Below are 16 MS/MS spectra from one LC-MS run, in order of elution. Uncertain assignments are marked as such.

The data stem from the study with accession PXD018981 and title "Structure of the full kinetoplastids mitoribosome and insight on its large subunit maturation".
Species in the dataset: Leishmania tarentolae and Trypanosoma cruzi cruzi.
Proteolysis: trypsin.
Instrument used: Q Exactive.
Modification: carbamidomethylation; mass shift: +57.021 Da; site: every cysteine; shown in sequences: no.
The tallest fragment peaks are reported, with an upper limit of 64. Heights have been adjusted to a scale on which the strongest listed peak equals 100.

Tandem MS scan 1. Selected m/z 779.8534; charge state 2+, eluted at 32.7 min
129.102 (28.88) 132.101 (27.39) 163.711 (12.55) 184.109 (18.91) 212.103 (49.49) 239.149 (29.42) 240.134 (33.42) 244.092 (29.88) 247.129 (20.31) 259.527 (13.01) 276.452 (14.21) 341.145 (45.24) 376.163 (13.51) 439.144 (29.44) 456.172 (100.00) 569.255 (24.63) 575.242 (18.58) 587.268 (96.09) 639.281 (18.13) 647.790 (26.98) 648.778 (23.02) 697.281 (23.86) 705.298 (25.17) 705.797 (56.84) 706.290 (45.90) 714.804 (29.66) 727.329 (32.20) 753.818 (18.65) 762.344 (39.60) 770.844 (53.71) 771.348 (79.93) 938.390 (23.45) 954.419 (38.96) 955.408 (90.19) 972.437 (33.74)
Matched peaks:
y1	132.10
y2	247.13
y5	587.27
b8	972.44
y5-H2O	569.26
b2-H2O	239.15
b2-NH3	240.13
b6-NH3	727.33
b8-H2O	954.42
b8-NH3	955.41
b11-H2O++	647.79
b12-H2O++	705.30
b12-NH3++	705.80
prec-H2O++	770.84
prec-NH3++	771.35
internal NP-CO	184.11
internal NP	212.10
internal NE	244.09
internal PNE	341.15
internal PNED	456.17
Candidate sequences:
- QKKEDDNNPNEDL (prob. 90%)
Modified residues: none
Formula: C62H99N19O28

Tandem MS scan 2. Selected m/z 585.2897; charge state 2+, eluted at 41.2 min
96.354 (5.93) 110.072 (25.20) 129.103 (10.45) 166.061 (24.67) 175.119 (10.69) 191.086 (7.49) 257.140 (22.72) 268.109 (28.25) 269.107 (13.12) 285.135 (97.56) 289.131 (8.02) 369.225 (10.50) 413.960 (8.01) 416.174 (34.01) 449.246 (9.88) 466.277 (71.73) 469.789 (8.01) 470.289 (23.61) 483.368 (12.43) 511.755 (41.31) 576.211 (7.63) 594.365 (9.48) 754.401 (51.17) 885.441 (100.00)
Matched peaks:
y1	175.12
y3	369.23
y4	466.28
y5	594.37
y6	754.40
y7	885.44
y8++	511.76
b2	285.14
b3	416.17
b4	576.21
y4-NH3	449.25
a2	257.14
internal HM	269.11
internal CK	289.13
immonium H	110.07
Candidate sequences:
- FHMCKPPPR (prob. 99%)
Modified residues: only the fixed ones
Formula: C52H80N16O11S2

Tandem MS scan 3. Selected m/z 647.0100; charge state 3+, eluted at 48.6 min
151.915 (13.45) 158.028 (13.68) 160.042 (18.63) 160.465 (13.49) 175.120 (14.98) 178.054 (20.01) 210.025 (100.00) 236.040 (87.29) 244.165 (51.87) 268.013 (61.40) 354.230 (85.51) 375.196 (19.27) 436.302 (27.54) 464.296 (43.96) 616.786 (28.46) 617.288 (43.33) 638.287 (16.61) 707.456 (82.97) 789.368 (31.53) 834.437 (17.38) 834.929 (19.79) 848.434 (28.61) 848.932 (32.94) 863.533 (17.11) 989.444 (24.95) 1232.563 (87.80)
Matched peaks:
y2	244.17
y6	707.46
y6++	354.23
b8	789.37
b10	989.44
b12	1232.56
b12++	616.79
b16++	848.43
internal PRPI	464.30
b16++ isotope	848.93
Candidate sequences:
- ANAFRGGDAEKDPRPIPK (prob. 60%)

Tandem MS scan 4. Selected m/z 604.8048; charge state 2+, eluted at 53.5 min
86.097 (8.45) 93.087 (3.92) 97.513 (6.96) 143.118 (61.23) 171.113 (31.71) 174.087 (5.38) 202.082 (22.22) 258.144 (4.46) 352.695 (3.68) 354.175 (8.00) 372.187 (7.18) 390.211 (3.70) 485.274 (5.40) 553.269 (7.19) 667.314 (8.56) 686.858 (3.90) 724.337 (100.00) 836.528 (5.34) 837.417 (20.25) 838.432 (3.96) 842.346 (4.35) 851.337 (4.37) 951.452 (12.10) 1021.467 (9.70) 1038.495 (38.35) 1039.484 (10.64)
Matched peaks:
y3	390.21
y4	553.27
y5	667.31
y6	724.34
y7	837.42
y8	951.45
y9	1038.50
b2	171.11
b3	258.14
b4	372.19
b5	485.27
y9-NH3	1021.47
b4-H2O	354.18
a2	143.12
internal SN-CO	174.09
internal SN	202.08
immonium L/I	86.10
Candidate sequences:
- AVSNIGNYNTR (prob. 99%)
Modified residues: none
Formula: C50H81N17O18

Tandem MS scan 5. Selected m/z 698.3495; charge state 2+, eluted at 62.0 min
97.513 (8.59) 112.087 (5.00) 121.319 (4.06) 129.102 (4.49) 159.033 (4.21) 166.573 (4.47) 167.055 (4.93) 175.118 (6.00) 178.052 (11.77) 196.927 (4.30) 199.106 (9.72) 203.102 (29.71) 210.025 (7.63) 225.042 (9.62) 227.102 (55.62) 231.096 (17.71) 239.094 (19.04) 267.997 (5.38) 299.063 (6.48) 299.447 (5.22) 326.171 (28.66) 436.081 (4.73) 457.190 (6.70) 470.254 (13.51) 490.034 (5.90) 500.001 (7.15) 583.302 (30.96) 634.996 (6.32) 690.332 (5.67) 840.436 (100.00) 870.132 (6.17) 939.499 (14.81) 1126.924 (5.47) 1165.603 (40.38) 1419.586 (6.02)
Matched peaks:
y1	175.12
y6	840.44
y7	939.50
y7++	470.25
y9	1165.60
y9++	583.30
b2	231.10
b4	457.19
a2	203.10
internal EP-CO	199.11
internal EP	227.10
internal PEV	326.17
immonium R-NH3	112.09
Candidate sequences:
- TEPEVPYKYNR (prob. 90%)
Modified residues: none
Formula: C63H94N16O20

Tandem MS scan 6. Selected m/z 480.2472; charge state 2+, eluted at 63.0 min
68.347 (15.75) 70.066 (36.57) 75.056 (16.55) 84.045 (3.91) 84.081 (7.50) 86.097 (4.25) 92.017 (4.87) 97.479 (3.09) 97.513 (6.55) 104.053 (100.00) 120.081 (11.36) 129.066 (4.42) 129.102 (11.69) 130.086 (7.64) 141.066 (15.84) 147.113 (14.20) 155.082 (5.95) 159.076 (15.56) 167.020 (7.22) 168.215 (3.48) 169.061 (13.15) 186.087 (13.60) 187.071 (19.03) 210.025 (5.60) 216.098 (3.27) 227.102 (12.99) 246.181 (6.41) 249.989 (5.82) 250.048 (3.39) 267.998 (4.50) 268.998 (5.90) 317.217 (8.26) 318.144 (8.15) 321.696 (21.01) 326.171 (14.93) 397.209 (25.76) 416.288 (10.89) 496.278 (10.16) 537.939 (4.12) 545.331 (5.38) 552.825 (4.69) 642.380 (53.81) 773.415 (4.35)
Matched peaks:
y1	147.11
y2	246.18
y3	317.22
y4	416.29
y5	545.33
y6	642.38
y6++	321.70
y7	773.42
b2	187.07
y1-H2O	129.10
y1-NH3	130.09
b2-H2O	169.06
a2	159.08
internal PE	227.10
internal PEV	326.17
internal PEVA	397.21
internal PEVAV	496.28
immonium P	70.07
immonium E-H2O	84.05
immonium K-NH3	84.08
immonium M	104.05
Candidate sequences:
- ADMPEVAVK (prob. 99%)
Modified residues: none
Formula: C41H70N10O14S

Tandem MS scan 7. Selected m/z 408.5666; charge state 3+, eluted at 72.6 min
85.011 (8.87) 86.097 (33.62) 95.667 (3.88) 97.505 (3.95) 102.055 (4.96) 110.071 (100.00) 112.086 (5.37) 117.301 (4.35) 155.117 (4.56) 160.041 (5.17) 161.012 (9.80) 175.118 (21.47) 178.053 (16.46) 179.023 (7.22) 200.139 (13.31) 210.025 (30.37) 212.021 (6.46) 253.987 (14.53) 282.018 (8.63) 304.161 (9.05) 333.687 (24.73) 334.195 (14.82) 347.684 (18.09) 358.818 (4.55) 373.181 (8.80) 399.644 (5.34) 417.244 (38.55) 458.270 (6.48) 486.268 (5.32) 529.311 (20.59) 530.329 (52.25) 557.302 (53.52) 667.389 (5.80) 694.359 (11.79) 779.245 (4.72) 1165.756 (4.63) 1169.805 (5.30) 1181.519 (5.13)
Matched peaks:
y1	175.12
y2	304.16
y3	417.24
y4	530.33
y5	667.39
y5++	334.20
b3	373.18
b4	486.27
b5	557.30
b6	694.36
b6++	347.68
a4	458.27
a5	529.31
immonium L/I	86.10
immonium E	102.06
immonium H	110.07
immonium R-NH3	112.09
Candidate sequences:
- SRELAHLLER (prob. 99%)
Modified residues: none
Formula: C52H90N18O16

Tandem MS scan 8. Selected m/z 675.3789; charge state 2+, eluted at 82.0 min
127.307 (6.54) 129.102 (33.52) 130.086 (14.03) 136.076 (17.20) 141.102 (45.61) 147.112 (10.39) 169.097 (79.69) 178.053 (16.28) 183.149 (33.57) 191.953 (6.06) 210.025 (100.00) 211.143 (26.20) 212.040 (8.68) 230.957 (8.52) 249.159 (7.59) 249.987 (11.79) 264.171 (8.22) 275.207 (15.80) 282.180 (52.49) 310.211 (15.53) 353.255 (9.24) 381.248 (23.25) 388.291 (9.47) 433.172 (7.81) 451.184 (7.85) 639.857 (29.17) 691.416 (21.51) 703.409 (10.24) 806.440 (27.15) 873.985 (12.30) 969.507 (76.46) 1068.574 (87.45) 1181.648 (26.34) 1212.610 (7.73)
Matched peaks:
y1	147.11
y2	275.21
y3	388.29
y6	691.42
y7	806.44
y8	969.51
y9	1068.57
y10	1181.65
y11++	639.86
b2	169.10
b3	282.18
b4	381.25
y1-H2O	129.10
y1-NH3	130.09
b3-H2O	264.17
a2	141.10
a4	353.26
internal PI-CO	183.15
internal PI	211.14
internal PIV	310.21
internal YDAT	451.18
immonium Y	136.08
Candidate sequences:
- APIVYDATMLKK (prob. 99%)
Modified residues: none
Formula: C62H104N14O17S

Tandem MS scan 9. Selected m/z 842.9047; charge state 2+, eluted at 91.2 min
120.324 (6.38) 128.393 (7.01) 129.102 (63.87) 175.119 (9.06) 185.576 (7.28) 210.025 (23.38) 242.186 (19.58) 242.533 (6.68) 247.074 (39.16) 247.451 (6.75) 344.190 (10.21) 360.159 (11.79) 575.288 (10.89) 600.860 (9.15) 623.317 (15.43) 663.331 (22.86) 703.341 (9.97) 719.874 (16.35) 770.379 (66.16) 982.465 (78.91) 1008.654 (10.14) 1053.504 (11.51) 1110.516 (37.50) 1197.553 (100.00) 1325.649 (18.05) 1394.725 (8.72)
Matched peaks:
y1	175.12
y5	623.32
y6	770.38
y8	982.47
y9	1053.50
y10	1110.52
y11	1197.55
y12	1325.65
y12++	663.33
y13++	719.87
b2	247.07
b3	360.16
b5	575.29
b7	703.34
internal IK	242.19
internal KSGA	344.19
Candidate sequences:
- MDIKSGAPDFPSTYR (prob. 99%)
Modified residues: none
Formula: C74H113N19O24S

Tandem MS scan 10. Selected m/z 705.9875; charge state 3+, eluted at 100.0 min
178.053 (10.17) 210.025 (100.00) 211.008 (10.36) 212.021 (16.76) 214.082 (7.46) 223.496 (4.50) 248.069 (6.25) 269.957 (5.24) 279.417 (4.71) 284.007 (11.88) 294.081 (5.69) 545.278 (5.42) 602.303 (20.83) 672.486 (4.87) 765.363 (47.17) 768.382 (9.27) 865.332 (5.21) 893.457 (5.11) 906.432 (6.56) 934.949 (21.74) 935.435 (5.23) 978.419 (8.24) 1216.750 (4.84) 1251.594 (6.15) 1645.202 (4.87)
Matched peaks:
y4	545.28
y5	602.30
y6	765.36
y7	893.46
y12++	768.38
y14++	906.43
y15++	934.95
b2	248.07
b7	865.33
b8	978.42
Candidate sequences:
- SCGFEHFLNMKYGNQQR (prob. 99%)
Modified residues: only the fixed ones
Formula: C91H134N28O27S2

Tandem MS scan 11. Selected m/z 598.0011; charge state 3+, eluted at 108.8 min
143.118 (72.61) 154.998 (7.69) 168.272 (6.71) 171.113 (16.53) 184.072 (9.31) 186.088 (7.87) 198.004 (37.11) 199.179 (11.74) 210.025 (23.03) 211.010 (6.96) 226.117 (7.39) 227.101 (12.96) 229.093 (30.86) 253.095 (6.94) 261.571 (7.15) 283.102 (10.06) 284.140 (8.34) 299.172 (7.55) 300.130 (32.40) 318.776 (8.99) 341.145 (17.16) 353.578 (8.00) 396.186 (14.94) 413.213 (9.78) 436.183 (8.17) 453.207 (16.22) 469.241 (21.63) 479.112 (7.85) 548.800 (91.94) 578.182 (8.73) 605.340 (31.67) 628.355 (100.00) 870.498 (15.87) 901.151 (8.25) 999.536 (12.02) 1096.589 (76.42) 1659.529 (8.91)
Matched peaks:
y5	628.36
y7	870.50
y8	999.54
y9	1096.59
y9++	548.80
y10++	605.34
b2	171.11
b5-NH3	453.21
a2	143.12
internal NA	186.09
internal PE	227.10
internal NN	229.09
internal PW	284.14
internal NAL	299.17
internal NNA	300.13
internal PEN	341.15
internal INNA	413.21
internal PENK	469.24
Candidate sequences:
- GINNALLPENKPWLGR (prob. 90%)
Modified residues: none
Formula: C81H130N24O22

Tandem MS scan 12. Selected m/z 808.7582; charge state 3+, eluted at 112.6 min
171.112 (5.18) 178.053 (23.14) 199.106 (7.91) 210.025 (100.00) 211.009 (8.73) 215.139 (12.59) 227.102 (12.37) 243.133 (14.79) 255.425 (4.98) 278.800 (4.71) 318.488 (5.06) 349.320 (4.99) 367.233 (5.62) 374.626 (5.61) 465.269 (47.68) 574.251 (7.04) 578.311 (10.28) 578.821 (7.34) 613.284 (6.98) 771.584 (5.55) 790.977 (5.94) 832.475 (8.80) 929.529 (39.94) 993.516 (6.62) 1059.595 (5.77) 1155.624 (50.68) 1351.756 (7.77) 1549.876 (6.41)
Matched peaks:
y7	832.48
y8	929.53
y8++	465.27
y10	1155.62
y10++	578.31
y12	1351.76
b2	243.13
b5	574.25
a2	215.14
internal TP-CO	171.11
internal TP	199.11
internal PE	227.10
Candidate sequences:
- LEEAMLSTPTPVPEPPNPHLVR (prob. 90%)
Modified residues: none
Formula: C108H174N28O33S

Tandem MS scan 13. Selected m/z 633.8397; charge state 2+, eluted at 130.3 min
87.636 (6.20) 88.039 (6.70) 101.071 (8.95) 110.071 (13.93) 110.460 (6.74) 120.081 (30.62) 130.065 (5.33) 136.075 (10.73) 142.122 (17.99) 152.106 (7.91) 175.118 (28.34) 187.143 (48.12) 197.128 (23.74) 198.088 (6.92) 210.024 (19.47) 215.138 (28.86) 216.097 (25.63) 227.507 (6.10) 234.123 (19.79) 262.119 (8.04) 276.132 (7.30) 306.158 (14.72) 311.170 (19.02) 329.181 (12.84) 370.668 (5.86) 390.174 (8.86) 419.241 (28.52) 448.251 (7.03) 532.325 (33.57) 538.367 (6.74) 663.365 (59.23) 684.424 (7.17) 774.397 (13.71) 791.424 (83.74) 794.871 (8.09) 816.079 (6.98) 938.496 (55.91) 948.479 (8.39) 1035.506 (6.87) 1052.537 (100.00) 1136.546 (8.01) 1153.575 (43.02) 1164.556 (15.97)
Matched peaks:
y1	175.12
y2	306.16
y3	419.24
y4	532.33
y5	663.37
y6	791.42
y7	938.50
y8	1052.54
y9	1153.58
b2	215.14
b3	329.18
y6-NH3	774.40
y8-NH3	1035.51
y9-NH3	1136.55
b2-H2O	197.13
b3-H2O	311.17
a2	187.14
internal TN-H2O	198.09
internal TN	216.10
internal NF-CO	234.12
internal NF	262.12
internal FQ	276.13
internal NFQ	390.17
immonium Q	101.07
immonium F	120.08
Candidate sequences:
- ITNFQMLLMR (prob. 99%)
Modified residues: none
Formula: C56H95N15O14S2

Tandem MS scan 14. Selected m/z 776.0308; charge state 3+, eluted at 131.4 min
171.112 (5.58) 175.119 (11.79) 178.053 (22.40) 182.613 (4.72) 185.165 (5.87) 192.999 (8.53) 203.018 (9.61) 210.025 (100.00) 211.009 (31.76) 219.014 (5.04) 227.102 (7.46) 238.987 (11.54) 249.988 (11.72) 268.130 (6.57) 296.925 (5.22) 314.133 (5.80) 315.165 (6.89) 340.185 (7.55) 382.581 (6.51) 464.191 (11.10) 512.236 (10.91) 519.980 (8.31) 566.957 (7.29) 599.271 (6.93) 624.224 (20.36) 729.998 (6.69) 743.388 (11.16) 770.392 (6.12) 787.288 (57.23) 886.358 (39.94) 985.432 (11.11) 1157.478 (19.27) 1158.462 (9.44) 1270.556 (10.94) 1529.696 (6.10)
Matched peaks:
y1	175.12
y3	464.19
y4	624.22
y5	787.29
y6	886.36
y7	985.43
y9	1157.48
y10	1270.56
b7	743.39
internal SPE	314.13
internal SVQ	315.17
internal PEL	340.19
internal PELGD	512.24
Candidate sequences:
- ESVQSVLSPELGDVVYCCER (prob. 90%)
Modified residues: only the fixed ones
Formula: C97H156N26O36S2

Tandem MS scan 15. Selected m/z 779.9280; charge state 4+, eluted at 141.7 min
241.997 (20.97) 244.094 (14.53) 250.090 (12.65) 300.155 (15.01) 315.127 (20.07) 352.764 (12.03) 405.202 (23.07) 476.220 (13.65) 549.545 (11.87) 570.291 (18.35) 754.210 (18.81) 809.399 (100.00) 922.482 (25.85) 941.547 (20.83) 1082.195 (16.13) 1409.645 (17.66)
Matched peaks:
y7	809.40
y7++	405.20
y8	922.48
b3	300.16
b6	570.29
internal DQ	244.09
internal ADQ	315.13
Candidate sequences:
- LADQAAEDTILTTGIKVIDLILPYCKGGK (prob. 60%)

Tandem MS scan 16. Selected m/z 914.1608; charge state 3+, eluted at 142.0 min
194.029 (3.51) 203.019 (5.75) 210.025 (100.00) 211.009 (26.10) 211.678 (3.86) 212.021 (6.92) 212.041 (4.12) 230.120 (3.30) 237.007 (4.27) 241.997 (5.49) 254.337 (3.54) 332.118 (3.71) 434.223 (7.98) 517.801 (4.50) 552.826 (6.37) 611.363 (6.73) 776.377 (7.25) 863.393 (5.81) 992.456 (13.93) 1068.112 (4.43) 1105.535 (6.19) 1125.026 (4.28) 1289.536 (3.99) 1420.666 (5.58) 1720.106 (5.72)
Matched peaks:
y4	434.22
y8	776.38
y10	992.46
y11	1105.54
y14	1420.67
Candidate sequences:
- LATPVQGVVVSAVVSDLLESGADVSEAK (prob. 60%)